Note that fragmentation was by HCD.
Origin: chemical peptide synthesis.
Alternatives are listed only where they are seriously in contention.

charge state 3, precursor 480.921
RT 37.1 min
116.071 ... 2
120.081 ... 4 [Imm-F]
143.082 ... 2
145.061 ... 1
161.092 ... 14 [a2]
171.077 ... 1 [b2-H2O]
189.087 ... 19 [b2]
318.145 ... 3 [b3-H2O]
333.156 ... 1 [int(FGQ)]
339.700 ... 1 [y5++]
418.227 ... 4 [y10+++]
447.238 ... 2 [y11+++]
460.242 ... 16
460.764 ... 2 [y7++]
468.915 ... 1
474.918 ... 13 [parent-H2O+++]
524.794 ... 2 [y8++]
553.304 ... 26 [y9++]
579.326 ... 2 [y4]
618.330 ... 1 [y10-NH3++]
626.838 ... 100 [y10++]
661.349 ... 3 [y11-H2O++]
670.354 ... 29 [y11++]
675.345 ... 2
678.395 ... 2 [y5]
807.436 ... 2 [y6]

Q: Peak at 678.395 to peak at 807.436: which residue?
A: Peak-to-peak difference 129.041; matches glutamate (E), residue mass 129.043.

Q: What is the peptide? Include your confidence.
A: TSFGQLEVFREK
Confidence: 0.99
Other candidates: nothing close